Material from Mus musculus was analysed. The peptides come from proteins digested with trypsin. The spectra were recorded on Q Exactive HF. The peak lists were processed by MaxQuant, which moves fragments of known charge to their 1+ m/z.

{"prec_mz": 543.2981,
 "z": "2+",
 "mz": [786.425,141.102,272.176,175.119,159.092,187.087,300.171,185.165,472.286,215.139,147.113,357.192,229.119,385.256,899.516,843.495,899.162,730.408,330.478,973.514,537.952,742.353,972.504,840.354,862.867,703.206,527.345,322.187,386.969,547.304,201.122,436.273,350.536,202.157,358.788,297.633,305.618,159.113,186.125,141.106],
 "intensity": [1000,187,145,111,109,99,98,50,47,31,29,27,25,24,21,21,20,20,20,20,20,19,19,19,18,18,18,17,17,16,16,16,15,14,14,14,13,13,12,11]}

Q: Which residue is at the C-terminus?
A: Residue: arginine (R).

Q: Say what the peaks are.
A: 159.09 imm(W) | 175.12 y1 | 272.18 a2 | 300.17 b2 | 357.19 b3 | 385.26 y3 | 472.29 y4 | 786.43 y7 | 972.50 y8 | 973.51 y8 13C

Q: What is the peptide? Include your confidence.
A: LWGWASPLR
P(correct): 99%
Other candidates: none found

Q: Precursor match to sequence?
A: The theoretical value, m/z 543.2982, yields a relative error of -0.1 ppm.

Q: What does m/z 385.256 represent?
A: That peak, m/z 385.256, is y3: the last 3 residues (PLR), charge 1+.

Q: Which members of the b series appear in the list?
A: b2 and b3.

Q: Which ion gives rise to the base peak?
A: mz=786.425; ion=y7; description=the last 7 residues (GWASPLR), charge 1+